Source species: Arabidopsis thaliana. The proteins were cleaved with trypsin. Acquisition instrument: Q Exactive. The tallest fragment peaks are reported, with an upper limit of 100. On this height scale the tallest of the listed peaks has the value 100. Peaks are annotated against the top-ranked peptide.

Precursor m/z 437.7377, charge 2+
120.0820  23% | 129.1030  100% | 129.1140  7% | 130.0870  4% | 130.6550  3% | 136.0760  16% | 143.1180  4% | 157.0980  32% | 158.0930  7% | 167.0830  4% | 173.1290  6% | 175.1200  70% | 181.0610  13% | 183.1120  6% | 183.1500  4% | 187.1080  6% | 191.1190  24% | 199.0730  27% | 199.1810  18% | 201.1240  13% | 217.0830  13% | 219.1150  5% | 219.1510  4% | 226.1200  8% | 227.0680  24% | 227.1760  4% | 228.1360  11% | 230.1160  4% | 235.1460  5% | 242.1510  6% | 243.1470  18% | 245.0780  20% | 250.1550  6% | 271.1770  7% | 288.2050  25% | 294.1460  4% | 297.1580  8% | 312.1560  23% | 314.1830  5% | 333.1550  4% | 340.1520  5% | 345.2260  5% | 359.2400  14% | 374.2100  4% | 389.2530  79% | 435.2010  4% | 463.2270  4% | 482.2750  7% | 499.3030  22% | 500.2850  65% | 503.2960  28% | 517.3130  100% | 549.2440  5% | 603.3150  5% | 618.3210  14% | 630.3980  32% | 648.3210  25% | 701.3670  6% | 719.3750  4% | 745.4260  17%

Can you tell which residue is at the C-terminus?
Arginine (R)

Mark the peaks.
| m/z | ion |
|---|---|
| 175.1200 | y(1)+ |
| 288.2050 | y(2)+ |
| 389.2530 | y(3)+ |
| 517.3130 | y(4)+ |
| 630.3980 | y(5)+ |
| 745.4260 | y(6)+ |
| 245.0780 | b(2)+ |
| 158.0930 | y(1)-NH3+ |
| 271.1770 | y(2)-NH3+ |
| 499.3030 | y(4)-H2O+ |
| 500.2850 | y(4)-NH3+ |
| 250.1550 | y(4)-H2O++ |
| 227.0680 | b(2)-H2O+ |
| 340.1520 | b(3)-H2O+ |
| 217.0830 | a(2)+ |
| 230.1160 | int. QT |
| 242.1510 | int. IQ |
| 129.1140 | immonium R |

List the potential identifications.
EDIQTLR
Est. probability: 99%